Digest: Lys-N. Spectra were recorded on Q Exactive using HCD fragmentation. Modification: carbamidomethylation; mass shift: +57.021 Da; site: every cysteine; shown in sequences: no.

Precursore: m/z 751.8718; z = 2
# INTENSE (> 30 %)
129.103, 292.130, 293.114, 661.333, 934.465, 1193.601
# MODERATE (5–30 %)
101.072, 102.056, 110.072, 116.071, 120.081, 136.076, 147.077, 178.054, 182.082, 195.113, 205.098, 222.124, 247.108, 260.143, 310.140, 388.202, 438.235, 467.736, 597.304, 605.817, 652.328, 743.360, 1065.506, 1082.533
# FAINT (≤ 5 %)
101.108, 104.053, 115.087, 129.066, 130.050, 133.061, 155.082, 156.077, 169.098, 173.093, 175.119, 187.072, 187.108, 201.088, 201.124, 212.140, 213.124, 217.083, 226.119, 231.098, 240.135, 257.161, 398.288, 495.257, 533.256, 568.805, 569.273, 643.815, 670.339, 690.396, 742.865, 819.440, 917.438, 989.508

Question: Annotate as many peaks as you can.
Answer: 101.072 imm. Q | 101.108 a1 | 102.056 imm. E | 104.053 imm. M | 136.076 imm. Y | 182.082 y1 | 257.161 int KQ | 260.143 int MK | 292.130 y2-18 | 293.114 y2-17 | 310.140 y2 | 388.202 int MKQ | 398.288 b3 | 438.235 y3 | 467.736 b7^2+ | 533.256 b8^2+ | 569.273 y4 | 597.304 b9^2+ | 652.328 b10-18^2+ | 661.333 b10^2+ | 690.396 b5 | 742.865 precursor-18^2+ | 743.360 precursor-17^2+ | 819.440 b6 | 917.438 b7-17 | 934.465 b7 | 1065.506 b8 | 1193.601 b9

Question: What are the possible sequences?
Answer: KLRYEEDMKQY (0.99)

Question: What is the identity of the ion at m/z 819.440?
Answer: m/z 819.440 = b6; the first 6 residues (KLRYEE), charge 1+.